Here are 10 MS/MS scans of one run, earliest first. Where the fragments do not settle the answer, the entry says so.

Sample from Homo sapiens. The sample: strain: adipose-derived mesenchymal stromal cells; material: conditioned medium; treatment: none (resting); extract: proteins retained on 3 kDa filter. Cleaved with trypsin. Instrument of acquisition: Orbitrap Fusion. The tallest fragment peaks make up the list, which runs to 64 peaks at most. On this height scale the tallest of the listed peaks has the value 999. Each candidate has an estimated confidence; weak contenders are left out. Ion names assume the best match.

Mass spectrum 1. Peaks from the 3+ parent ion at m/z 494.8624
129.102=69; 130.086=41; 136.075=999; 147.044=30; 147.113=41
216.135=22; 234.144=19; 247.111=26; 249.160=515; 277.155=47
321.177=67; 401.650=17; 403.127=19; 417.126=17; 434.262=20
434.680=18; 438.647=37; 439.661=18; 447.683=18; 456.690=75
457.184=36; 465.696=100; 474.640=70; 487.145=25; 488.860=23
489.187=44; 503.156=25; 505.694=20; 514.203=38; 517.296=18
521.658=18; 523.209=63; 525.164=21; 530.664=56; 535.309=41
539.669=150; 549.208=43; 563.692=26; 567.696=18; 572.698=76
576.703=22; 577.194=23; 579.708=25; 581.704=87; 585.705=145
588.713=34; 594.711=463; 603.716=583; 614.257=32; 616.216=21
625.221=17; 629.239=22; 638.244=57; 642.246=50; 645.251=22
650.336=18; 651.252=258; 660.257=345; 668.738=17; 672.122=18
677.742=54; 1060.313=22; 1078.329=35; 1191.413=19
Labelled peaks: 147.113 = y1; 234.144 = y2; 321.177 = y3; 434.262 = y4; 535.309 = y5; 465.696 = y8(2+); 523.209 = y9(2+); 603.716 = y10(2+); 660.257 = y11(2+); 277.155 = b2; 129.102 = y1-H2O; 130.086 = y1-NH3; 216.135 = y2-H2O; 517.296 = y5-H2O; 456.690 = y8-H2O(2+); 457.184 = y8-NH3(2+); 514.203 = y9-H2O(2+); 594.711 = y10-H2O(2+); 651.252 = y11-H2O(2+); 249.160 = a2; 488.860 = p-H2O(3+); 489.187 = p-NH3(3+); 136.075 = Imm-Y
Ranked matches:
1. YIC(cm)DNQDTISSK, carrying a calcium ion in place of two protons (+37.947 Da) at an undetermined site	90%
Source protein: Albumin (ALB, P02769)

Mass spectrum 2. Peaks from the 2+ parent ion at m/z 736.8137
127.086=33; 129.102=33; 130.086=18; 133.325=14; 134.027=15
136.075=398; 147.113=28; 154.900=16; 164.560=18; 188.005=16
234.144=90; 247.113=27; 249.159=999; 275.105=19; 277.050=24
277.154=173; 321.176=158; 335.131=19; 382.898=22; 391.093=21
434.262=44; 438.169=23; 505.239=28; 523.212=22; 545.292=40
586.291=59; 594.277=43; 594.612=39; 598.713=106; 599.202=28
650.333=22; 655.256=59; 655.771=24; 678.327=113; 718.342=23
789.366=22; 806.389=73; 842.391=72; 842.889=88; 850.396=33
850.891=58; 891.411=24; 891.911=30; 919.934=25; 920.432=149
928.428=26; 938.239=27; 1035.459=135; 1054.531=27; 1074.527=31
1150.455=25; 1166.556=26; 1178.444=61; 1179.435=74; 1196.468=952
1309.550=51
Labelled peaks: 147.113 = y1; 234.144 = y2; 321.176 = y3; 434.262 = y4; 678.327 = y6; 806.389 = y7; 920.432 = y8; 1035.459 = y9; 1196.468 = y10; 1309.550 = y11; 277.154 = b2; 438.169 = b3; 129.102 = y1-H2O; 130.086 = y1-NH3; 545.292 = y5-H2O; 789.366 = y7-NH3; 1179.435 = y10-NH3; 249.159 = a2; 247.113 = IC(cm)-CO internal; 275.105 = IC(cm) internal; 277.050 = C(cm)D internal; 391.093 = C(cm)DN internal; 136.075 = Imm-Y
Ranked matches:
1. YIC(cm)DNQDT(fo)ISSK	90%
Modifications: carboxymethylation on C3 and formylation on T8
Molecular formula: C60H93N15O26S
Theoretical neutral mass: 1471.6137 Da
Backbone bonds with an ion: 10 of 11
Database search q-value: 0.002
Source protein: Albumin (ALB, P02769)

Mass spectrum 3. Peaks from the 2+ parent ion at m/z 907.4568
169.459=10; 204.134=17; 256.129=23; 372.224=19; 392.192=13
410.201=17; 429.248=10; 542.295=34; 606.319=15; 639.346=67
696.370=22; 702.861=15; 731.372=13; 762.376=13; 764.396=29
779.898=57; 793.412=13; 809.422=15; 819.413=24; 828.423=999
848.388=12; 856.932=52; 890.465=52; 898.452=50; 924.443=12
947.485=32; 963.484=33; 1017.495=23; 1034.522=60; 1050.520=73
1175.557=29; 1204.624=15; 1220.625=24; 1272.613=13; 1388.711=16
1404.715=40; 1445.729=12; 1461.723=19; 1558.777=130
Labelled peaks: 204.134 = y2; 372.224 = y4; 429.248 = y5; 542.295 = y6; 639.346 = y7; 696.370 = y8; 793.412 = y9; 890.465 = y10; 947.485 = y11; 1034.522 = y12; 1204.624 = y14; 1404.715 = y16; 702.861 = y16(2+); 1461.723 = y17; 731.372 = y17(2+); 1558.777 = y18; 779.898 = y18(2+); 828.423 = y19(2+); 856.932 = y20(2+); 256.129 = b3; 410.201 = b5; 924.443 = b11; 1175.557 = b14; 1272.613 = b15; 1017.495 = y12-NH3; 819.413 = y19-H2O(2+); 392.192 = b5-H2O; 762.376 = b9-H2O; 898.452 = p-H2O(2+)
Ranked matches:
1. TGPPGP(ox)SGISGPPGPP(ox)GPAGK	60%
2. TGPPGPSGISGPP(ox)GPP(ox)GPAGK	5%
The site of the modification is ambiguous.

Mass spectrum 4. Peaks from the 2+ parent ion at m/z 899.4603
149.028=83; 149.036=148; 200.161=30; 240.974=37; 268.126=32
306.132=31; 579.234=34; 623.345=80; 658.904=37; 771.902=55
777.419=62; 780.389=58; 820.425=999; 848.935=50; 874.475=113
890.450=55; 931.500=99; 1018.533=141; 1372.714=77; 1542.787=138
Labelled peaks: 623.345 = y7; 777.419 = y9; 874.475 = y10; 931.500 = y11; 1018.533 = y12; 1372.714 = y16; 1542.787 = y18; 771.902 = y18(2+); 820.425 = y19(2+); 848.935 = y20(2+); 780.389 = b9; 890.450 = p-H2O(2+); 268.126 = GPP(ox) internal
Ranked matches:
1. TGPP(ox)GPSGISGPPGPPGPAGK	40%

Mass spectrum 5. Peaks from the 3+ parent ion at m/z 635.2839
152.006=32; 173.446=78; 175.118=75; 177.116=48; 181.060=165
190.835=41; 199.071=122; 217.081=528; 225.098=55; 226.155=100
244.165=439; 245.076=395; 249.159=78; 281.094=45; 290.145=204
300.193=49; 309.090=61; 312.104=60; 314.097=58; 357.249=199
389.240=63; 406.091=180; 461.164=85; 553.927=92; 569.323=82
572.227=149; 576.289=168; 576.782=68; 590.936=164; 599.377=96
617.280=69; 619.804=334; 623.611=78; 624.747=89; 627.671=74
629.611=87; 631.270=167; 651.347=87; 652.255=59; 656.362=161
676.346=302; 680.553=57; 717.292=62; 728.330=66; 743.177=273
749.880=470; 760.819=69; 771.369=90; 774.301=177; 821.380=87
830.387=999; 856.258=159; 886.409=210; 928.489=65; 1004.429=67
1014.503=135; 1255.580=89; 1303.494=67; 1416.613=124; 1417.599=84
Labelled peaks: 244.165 = y2; 357.249 = y3; 569.323 = y5; 656.362 = y6; 886.409 = y8; 1014.503 = y9; 576.289 = y10(2+); 619.804 = y11(2+); 676.346 = y12(2+); 749.880 = y13(2+); 830.387 = y14(2+); 553.927 = y14(3+); 245.076 = b2; 406.091 = b3; 624.747 = b10(2+); 774.301 = b13(2+); 226.155 = y2-H2O; 821.380 = y14-H2O(2+); 217.081 = a2; 629.611 = p-NH3(3+); 225.098 = SH internal; 281.094 = C(cm)F-CO internal; 309.090 = C(cm)F internal
Ranked matches:
1. N(deam)EC(cm)FLSHKDDSPDLPK	95%
Modifications: deamidation on N1 and carboxymethylation on C3
Molecular formula: C81H122N20O31S
Theoretical neutral mass: 1902.8306 Da
Backbone bonds with an ion: 11 of 15
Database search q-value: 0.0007
Source protein: Albumin (ALB, P02769)

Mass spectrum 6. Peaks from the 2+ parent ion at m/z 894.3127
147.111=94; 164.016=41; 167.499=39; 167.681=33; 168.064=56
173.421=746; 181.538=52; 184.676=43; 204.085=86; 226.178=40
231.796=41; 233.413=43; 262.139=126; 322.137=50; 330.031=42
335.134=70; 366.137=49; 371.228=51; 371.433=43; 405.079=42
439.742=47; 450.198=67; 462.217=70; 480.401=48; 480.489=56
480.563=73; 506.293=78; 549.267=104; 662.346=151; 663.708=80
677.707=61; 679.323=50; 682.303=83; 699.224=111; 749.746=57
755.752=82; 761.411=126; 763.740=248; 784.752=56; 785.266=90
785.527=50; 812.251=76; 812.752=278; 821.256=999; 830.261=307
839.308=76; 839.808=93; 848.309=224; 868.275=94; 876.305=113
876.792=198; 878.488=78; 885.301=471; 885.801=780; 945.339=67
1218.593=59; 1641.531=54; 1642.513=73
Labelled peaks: 147.111 = y1; 262.139 = y2; 462.217 = y4; 677.707 = y10(2+); 755.752 = y12(2+); 335.134 = b3; 876.305 = b7; 1641.531 = b13; 885.301 = p-H2O(2+); 885.801 = p-NH3(2+)
Ranked matches:
1. YNGVFQEC(cm)C(cm)QAEDK and a calcium ion in place of two protons (+37.947 Da), position not fixed by the fragments	60%

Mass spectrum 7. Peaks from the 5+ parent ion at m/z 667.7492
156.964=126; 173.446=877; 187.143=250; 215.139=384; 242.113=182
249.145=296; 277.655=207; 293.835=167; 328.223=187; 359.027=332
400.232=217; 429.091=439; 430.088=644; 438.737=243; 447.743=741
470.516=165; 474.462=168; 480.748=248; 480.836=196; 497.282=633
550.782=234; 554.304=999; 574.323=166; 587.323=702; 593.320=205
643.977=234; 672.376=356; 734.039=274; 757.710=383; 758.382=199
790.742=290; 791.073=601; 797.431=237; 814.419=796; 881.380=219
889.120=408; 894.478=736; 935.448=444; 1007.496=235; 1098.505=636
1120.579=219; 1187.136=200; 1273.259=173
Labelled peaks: 400.232 = y4; 497.282 = y5; 249.145 = y5(2+); 554.304 = y6; 277.655 = y6(2+); 797.431 = y9; 894.478 = y10; 447.743 = y10(2+); 587.323 = b12(2+); 672.376 = b14(2+); 790.742 = b25(3+); 814.419 = b26(3+); 438.737 = y10-H2O(2+); 242.113 = PGS internal; 791.073 = b25(3+) 13C
Ranked matches:
1. GLPGLKGHN(deam)GLQGLPGIAGHHGDQGAPGSVGPAGPR	50%

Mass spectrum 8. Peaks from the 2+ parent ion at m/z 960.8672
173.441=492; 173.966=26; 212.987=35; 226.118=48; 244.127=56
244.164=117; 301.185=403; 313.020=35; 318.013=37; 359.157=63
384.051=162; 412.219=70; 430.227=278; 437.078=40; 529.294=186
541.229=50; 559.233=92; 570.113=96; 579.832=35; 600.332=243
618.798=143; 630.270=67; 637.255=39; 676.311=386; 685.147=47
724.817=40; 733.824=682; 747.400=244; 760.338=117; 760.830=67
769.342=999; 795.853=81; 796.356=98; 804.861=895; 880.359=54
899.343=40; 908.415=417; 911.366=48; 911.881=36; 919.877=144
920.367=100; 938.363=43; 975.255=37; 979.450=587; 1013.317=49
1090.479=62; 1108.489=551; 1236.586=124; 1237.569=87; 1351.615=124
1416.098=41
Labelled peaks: 244.164 = y2; 301.185 = y3; 430.227 = y4; 529.294 = y5; 600.332 = y6; 747.400 = y7; 908.415 = y8; 979.450 = y9; 1108.489 = y10; 1236.586 = y11; 618.798 = y11(2+); 1351.615 = y12; 676.311 = y12(2+); 733.824 = y13(2+); 769.342 = y14(2+); 804.861 = y15(2+); 384.051 = b3; 570.113 = b5; 685.147 = b6; 1013.317 = b9; 412.219 = y4-H2O; 1090.479 = y10-H2O; 724.817 = y13-H2O(2+); 760.338 = y14-H2O(2+); 760.830 = y14-NH3(2+); 795.853 = y15-H2O(2+); 437.078 = b4-H2O; 244.127 = DK internal; 359.157 = DDK internal; 796.356 = y15-H2O(2+) 13C
Ranked matches:
1. C(triox)C(cm)AADDKEAC(cm)FAVEGPK	90%
Modifications: trioxidation on C1, carboxymethylation on C2 and carboxymethylation on C10
Molecular formula: C76H117N19O33S3
Theoretical neutral mass: 1919.7223 Da
Backbone bonds with an ion: 14 of 16
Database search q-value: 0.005
Source protein: Albumin (ALB, P02769)

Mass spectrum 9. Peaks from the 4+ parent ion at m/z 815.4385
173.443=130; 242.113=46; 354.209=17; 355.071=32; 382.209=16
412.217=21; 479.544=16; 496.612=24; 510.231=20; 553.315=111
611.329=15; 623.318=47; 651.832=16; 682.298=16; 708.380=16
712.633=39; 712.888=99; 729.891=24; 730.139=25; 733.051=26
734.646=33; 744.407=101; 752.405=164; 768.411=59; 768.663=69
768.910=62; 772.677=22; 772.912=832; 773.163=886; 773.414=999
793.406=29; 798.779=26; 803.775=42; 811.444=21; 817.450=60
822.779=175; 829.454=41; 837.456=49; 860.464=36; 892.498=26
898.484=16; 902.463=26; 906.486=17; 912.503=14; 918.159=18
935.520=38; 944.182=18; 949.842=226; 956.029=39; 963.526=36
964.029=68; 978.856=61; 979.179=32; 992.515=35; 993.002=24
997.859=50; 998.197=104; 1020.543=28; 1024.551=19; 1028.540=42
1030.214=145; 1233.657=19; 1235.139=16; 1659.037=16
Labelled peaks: 892.498 = y10; 553.315 = y12(2+); 752.405 = y16(2+); 837.456 = y18(2+); 935.520 = y20(2+); 964.029 = y21(2+); 1028.540 = y22(2+); 803.775 = y26(3+); 1233.657 = y27(2+); 822.779 = y27(3+); 860.464 = y28(3+); 898.484 = y29(3+); 949.842 = y31(3+); 978.856 = y32(3+); 997.859 = y33(3+); 1030.214 = y34(3+); 772.912 = y34(4+); 412.217 = b5; 242.113 = PGS internal; 382.209 = PGNI internal; 510.231 = PGSPGN internal; 773.163 = y34(4+) 13C; 773.414 = y34(4+) 13C2; 998.197 = y33(3+) 13C
Ranked matches:
1. GLPGSPGNIGPAGKEGPVGLP(ox)GIDGRPGPIGPAGAR	35%

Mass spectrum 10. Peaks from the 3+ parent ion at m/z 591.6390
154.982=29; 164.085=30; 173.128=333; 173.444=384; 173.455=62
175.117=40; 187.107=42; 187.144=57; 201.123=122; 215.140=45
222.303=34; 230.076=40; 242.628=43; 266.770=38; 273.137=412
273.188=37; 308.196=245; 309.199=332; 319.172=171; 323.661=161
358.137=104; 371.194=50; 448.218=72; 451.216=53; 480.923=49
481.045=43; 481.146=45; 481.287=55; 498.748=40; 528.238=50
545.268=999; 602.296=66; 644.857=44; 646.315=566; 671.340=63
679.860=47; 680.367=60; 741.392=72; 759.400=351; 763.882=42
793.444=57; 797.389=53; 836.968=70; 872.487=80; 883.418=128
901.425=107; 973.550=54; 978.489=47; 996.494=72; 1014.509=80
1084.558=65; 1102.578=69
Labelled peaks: 175.117 = y1; 319.172 = y3; 448.218 = y4; 545.268 = y5; 273.137 = y5(2+); 646.315 = y6; 323.661 = y6(2+); 759.400 = y7; 872.487 = y8; 1102.578 = y10; 201.123 = b2; 671.340 = b6; 901.425 = b8; 1014.509 = b9; 528.238 = y5-NH3; 741.392 = y7-H2O; 371.194 = y7-H2O(2+); 1084.558 = y10-H2O; 883.418 = b8-H2O; 996.494 = b9-H2O; 173.128 = a2; 187.144 = TL-CO internal; 215.140 = TL internal; 230.076 = NN(deam) internal; 358.137 = NN(deam)Q internal
Ranked matches:
1. SLNN(deam)QIETLLTPEGSR	55%
2. SLN(deam)NQIETLLTPEGSR	35%
3. SLNNQ(deam)IETLLTPEGSR	5%
The site of the modification is ambiguous.
Source protein: Collagen alpha-2(I) chain (COL1A2, P08123)